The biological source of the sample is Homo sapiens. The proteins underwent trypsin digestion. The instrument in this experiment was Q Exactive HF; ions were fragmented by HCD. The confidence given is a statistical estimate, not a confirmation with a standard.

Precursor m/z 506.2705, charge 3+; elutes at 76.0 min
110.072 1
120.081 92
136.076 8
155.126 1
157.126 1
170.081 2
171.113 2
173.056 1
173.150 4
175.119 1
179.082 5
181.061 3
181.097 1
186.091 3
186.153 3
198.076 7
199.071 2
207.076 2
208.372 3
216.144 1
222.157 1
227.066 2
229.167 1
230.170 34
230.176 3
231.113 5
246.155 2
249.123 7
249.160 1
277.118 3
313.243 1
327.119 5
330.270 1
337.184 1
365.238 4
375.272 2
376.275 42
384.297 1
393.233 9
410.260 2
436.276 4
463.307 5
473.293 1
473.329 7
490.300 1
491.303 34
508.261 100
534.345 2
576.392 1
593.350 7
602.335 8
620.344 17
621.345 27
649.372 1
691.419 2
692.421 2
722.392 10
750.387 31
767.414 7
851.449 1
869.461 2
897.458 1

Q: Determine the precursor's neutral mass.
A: From (m/z − 1.00728) × 3 we get 1515.790 Da.

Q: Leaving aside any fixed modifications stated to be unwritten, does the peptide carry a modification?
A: Yes, the peptide carries a TMT 6/10/11-plex tag on the N-terminus and a TMT 6/10/11-plex tag on K8.

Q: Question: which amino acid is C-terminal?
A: K (lysine).

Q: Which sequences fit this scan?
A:
  [+229.1629]-YDIEFEDK[+229.1629] (near certain)

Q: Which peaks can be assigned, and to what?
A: [(376.28, "y1"), (491.30, "y2"), (246.16, "y2(2+)"), (620.34, "y3"), (767.41, "y4"), (337.18, "y6(3+)"), (393.23, "b1"), (508.26, "b2"), (621.35, "b3"), (750.39, "b4"), (897.46, "b5"), (473.29, "y2-18"), (602.34, "y3-18"), (365.24, "a1"), (593.35, "a3"), (722.39, "a4"), (869.46, "a5"), (249.12, "internal EF-28"), (277.12, "internal EF"), (120.08, "imm F"), (136.08, "imm Y"), (230.17, "tag ion")]